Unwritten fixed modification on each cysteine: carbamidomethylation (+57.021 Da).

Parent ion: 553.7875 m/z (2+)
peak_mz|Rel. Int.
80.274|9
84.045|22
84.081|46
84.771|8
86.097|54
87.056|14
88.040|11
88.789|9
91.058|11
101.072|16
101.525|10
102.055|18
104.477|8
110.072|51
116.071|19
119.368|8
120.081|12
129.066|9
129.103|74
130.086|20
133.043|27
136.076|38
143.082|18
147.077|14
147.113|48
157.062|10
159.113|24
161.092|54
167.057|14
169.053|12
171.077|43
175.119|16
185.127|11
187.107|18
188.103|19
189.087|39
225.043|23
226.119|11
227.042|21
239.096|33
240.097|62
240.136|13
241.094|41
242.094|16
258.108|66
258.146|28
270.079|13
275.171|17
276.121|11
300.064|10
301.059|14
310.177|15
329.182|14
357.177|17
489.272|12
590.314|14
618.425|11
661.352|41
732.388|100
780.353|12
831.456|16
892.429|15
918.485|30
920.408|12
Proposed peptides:
* TSSVAATDVQK, 0.99
Chemical formula: C45H79N13O19; Calculated monoisotopic mass: 1105.5615 Da; Explained intensity: 49%; Backbone bonds with an ion: 8 of 10; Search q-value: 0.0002; Neutral mass: 1105.560 Da
Labelled peaks: 84.05 imm Q-NH3, 84.08 imm K-NH3, 88.04 imm D, 101.07 imm Q, 129.10 y1-H2O, 130.09 y1-NH3, 147.11 y1, 161.09 a2, 171.08 b2-H2O, 189.09 b2, 258.11 b3-H2O, 258.15 y2-NH3, 275.17 y2, 276.12 b3, 329.18 int SVAA, 357.18 b4-H2O, 489.27 y4, 590.31 y5, 661.35 y6, 732.39 y7, 831.46 y8, 918.49 y9

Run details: Digestion protease: trypsin. These are HCD spectra.